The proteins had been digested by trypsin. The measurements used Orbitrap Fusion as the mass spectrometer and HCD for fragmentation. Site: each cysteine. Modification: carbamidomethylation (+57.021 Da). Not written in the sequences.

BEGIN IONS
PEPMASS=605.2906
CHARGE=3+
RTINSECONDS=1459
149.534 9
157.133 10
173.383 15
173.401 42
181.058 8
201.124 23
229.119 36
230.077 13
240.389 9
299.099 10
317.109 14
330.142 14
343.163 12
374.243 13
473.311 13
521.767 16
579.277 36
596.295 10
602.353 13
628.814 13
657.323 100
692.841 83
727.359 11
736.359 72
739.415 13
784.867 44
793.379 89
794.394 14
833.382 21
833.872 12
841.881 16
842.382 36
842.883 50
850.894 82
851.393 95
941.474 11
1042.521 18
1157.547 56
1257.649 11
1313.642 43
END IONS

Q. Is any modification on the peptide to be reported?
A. No, none to report.

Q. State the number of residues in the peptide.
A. Number of residues: 17.

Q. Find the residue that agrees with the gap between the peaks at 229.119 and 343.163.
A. Peak-to-peak difference 114.044; matches asparagine (N), residue mass 114.043.

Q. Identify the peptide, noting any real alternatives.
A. IDNSAGVDTSDHEVNIK
Confidence: very strong, 99%

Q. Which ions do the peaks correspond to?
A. {"a2": 201.124, "b2": 229.119, "int. DN": 230.077, "int. DNS-H2O": 299.099, "int. DNS": 317.109, "int. NSAG": 330.142, "b3": 343.163, "y3": 374.243, "y4": 473.311, "y9^2": 521.767, "y10^2": 579.277, "y5": 602.353, "y11^2": 628.814, "b7": 657.323, "y13^2": 692.841, "y14-H2O^2": 727.359, "y14^2": 736.359, "y6": 739.415, "y15-NH3^2": 784.867, "y15^2": 793.379, "y16-H2O^2": 841.881, "y16-NH3^2": 842.382, "y16-NH3^2+i": 842.883, "y16^2": 850.894, "y16^2+i": 851.393, "y8": 941.474, "y9": 1042.521, "y10": 1157.547, "y12": 1313.642}

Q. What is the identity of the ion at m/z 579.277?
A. The peak at m/z 579.277 comes from y10^2, that is, the last 10 residues (DTSDHEVNIK), charge 2+.

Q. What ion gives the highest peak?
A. Ion: b7. m/z: 657.323. Corresponds to the first 7 residues (IDNSAGV), charge 1+.

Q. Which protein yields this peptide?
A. NAD-specific glutamate dehydrogenase (gdhB, A0A0D8FYP6), residues 1136 to 1152.